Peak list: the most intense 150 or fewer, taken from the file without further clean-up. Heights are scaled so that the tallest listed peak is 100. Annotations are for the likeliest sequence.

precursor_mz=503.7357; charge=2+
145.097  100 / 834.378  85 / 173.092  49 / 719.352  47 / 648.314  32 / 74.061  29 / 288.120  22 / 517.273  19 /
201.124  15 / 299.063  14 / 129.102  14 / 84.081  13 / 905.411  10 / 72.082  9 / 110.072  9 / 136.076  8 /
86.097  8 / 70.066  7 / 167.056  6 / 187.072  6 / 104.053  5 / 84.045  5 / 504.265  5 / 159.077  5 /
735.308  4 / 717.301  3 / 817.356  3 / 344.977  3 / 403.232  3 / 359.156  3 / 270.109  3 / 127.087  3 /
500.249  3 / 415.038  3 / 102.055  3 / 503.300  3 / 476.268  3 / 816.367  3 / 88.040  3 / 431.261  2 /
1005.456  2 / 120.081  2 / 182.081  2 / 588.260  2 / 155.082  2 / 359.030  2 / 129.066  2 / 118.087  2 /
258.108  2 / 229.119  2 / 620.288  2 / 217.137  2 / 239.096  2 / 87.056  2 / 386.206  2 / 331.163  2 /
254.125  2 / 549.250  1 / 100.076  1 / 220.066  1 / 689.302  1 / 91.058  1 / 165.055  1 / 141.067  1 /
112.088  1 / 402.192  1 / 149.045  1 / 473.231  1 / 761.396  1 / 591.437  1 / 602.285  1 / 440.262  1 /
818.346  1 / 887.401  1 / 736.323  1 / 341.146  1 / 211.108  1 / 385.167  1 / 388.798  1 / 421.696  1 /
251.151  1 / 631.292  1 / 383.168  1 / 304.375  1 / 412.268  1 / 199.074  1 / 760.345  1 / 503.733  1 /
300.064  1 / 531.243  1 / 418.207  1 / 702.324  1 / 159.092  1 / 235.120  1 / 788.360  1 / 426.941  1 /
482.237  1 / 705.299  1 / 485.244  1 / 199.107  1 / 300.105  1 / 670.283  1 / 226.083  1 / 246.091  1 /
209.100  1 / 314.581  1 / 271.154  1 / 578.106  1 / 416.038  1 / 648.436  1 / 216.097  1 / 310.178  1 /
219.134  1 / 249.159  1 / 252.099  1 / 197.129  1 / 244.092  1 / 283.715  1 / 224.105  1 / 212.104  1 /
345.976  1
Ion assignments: 72.082 Imm-V | 74.061 a1 | 84.045 Imm-E-H2O | 87.056 Imm-N | 88.040 Imm-D | 100.076 y1-H2O | 102.055 Imm-E | 104.053 Imm-M | 112.088 Imm-R-NH3 | 118.087 y1 | 145.097 a2 | 155.082 b2-H2O | 159.077 int(AD-CO) | 173.092 b2 | 187.072 int(AD) | 229.119 y2-H2O | 246.091 int(MN) | 258.108 int(ADA) | 270.109 b3-H2O | 271.154 int(NR) | 288.120 b3 | 331.163 a4 | 341.146 b4-H2O | 359.156 b4 | 386.206 y3-NH3 | 402.192 int(MNR) | 403.232 y3 | 473.231 int(AMNR) | 500.249 y4-NH3 | 503.733 parent²⁺ | 517.273 y4 | 631.292 y5-NH3 | 648.314 y5 | 702.324 y6-NH3 | 719.352 y6 | 760.345 b7 | 816.367 y7-H2O | 817.356 y7-NH3 | 834.378 y7 | 887.401 y8-H2O | 905.411 y8
Candidates, best first:
- TADAMNREV [0.99]
Molecular formula: C39H67N13O16S
Theoretical neutral mass: 1005.4549 Da
Matched intensity: 73%
Bond coverage: 8 of 8
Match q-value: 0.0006
From protein: Myosin-9 (MYH9, P35579)
Position in protein: 1906-1914
Protein's organism: Homo sapiens
Observed mass: 1005.457 Da
Order taken from the database: none

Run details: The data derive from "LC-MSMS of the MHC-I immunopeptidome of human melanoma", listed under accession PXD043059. Species sampled: Homo sapiens. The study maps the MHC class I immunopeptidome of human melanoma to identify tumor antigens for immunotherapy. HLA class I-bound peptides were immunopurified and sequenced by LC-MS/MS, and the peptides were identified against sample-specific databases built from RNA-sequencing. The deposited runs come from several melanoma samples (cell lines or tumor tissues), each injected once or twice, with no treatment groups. Conditions of this sample: extract: MHC class I immunoprecipitated peptides. Enzyme field: none; sample not digested. Acquisition was done on orbitrap.